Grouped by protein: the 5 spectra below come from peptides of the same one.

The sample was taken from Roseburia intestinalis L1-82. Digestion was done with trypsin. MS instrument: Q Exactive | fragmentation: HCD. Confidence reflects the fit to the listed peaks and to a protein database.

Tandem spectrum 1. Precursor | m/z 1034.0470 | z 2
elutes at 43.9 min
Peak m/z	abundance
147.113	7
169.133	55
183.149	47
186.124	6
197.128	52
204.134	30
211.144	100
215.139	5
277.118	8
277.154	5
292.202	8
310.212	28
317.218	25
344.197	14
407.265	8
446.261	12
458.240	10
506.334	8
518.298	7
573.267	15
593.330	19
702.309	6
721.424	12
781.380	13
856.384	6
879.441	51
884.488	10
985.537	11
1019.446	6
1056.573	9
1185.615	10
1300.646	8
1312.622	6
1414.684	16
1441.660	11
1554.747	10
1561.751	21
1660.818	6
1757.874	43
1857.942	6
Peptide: LPVPVFNDEATYKFEIGK (0.99)
Peak annotations: 211.14 b2, 169.13 PV-CO internal, 197.13 PV internal, 879.44 y15++, 183.15 a2, 1757.87 y15, 204.13 y2, 310.21 b3, 317.22 y3, 1561.75 y13, 593.33 y5, 1414.68 y12, 573.27 PVFND internal, 344.20 PVF internal, 781.38 y13++, 721.42 y6, 446.26 y4, 985.54 y8, 1185.62 y10, 458.24 PVFN internal, 884.49 y7, 1056.57 y9, 292.20 b3-H2O, 407.27 b4, 506.33 b5, 1300.65 y11, 277.12 FE internal, 147.11 y1, 518.30 KFEI internal, 186.12 y2-H2O, 1660.82 y14, 702.31 PVFNDE internal

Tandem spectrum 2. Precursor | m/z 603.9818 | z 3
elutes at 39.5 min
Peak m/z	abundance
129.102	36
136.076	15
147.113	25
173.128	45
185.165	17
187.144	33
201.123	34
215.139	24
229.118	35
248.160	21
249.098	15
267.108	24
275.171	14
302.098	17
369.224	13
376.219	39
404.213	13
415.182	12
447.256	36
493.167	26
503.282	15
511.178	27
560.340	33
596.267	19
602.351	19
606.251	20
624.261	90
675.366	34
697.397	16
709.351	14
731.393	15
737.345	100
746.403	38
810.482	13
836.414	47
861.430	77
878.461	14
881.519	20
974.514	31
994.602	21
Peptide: EHEDLIVLDADLAGATK (0.99)
Peak annotations: 737.35 b6, 624.26 b5, 861.43 y9, 836.41 b7, 376.22 y4, 746.40 y8, 129.10 y1-H2O, 447.26 y5, 229.12 DL internal, 675.37 y7, 201.12 DL-CO internal, 560.34 y6, 974.51 y10, 511.18 b4, 493.17 b4-H2O, 147.11 y1, 267.11 b2, 248.16 y2, 606.25 b5-H2O, 596.27 a5, 302.10 DAD internal, 249.10 b2-H2O, 709.35 a6, 415.18 LDAD internal
Another precursor seems to contribute: TLIAITNLPPR/2 at m/z 604.87, with 215.14 b2, 369.22 y3, 697.40 y6, 810.48 y7, 881.52 y8, 994.60 y9

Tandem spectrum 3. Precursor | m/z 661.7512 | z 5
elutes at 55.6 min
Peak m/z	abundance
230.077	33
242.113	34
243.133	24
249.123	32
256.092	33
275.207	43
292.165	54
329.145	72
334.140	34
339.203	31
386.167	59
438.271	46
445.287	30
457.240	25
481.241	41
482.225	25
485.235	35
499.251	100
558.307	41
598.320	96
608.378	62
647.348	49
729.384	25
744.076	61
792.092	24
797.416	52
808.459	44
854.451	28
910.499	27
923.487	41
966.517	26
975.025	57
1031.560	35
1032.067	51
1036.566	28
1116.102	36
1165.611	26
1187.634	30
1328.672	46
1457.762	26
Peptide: IGVNDVFGESGPALELLHKYELDAEGIYKK (0.99)
Peak annotations: 499.25 b5, 598.32 b6, 329.15 VND internal, 608.38 y5, 744.08 y19+++, 386.17 GVND internal, 975.03 y16++, 292.17 KY internal, 797.42 y13++, 1032.07 y17++ iso1, 438.27 y3, 1328.67 y11, 808.46 y7, 275.21 y2, 923.49 y8, 481.24 b5-H2O, 1031.56 y17++, 242.11 SGP internal, 334.14 FGE internal, 230.08 ND internal, 339.20 GPAL internal, 1187.63 y21++, 1036.57 y9, 910.50 y15++, 966.52 y16-NH3++, 1165.61 y10, 482.23 b5-NH3, 792.09 y21+++, 243.13 LE internal

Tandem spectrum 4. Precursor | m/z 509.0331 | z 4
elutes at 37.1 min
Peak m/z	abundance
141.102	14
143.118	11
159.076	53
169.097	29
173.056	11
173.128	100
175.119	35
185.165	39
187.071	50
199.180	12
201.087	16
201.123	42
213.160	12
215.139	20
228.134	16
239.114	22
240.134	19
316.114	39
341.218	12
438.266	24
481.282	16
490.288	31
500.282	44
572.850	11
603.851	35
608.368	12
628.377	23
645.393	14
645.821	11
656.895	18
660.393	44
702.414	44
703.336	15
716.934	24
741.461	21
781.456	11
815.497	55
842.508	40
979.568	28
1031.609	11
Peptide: DGIDAEIINIHTIKPIDR (0.99)
Peak annotations: 500.28 y4, 660.39 y11++, 842.51 y7, 316.11 DAE internal, 175.12 y1, 603.85 y10++, 490.29 y8++, 979.57 y8, 716.93 y12++, 628.38 y5, 741.46 y6, 481.28 y8-H2O++, 341.22 IIN internal, 781.46 y13++, 173.06 b2

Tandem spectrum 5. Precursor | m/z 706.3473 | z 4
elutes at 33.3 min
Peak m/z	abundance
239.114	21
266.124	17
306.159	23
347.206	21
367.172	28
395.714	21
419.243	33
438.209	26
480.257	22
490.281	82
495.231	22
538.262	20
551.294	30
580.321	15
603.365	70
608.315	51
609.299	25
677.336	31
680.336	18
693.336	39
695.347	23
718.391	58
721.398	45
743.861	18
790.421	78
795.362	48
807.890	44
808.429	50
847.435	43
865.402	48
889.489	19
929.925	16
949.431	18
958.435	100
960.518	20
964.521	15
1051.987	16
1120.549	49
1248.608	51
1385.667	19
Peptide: IGATHAGISVGEDGATHQC(+57.02)LEDIALMR (0.99)
Peak annotations: 958.44 y17++, 490.28 y4, 790.42 b9-H2O, 603.37 y5, 718.39 y6, 608.32 b7, 1248.61 y10, 808.43 b9, 1120.55 y9, 865.40 y15++, 721.40 b8, 807.89 y14++, 847.44 y7, 693.34 y11++, 419.24 y3, 551.29 b6, 367.17 THQ internal, 438.21 ATHQ internal, 306.16 y2, 480.26 b5, 395.71 b9-H2O++, 239.11 TH internal, 960.52 y8, 889.49 b10-H2O, 1385.67 y11, 743.86 y12++, 949.43 y17-H2O++, 266.12 HQ internal, 929.93 y16++, 964.52 b11, 580.32 a7

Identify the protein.
1-deoxy-D-xylulose-5-phosphate synthase (dxs_1, C7GFA2).

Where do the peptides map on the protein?
EHEDLIVLDADLAGATK (23-39), IGATHAGISVGEDGATHQCLEDIALMR (105-131), LPVPVFNDEATYKFEIGK (168-185), DGIDAEIINIHTIKPIDR (217-234), IGVNDVFGESGPALELLHKYELDAEGIYKK (278-307).

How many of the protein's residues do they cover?
110 of its 313 residues (35%).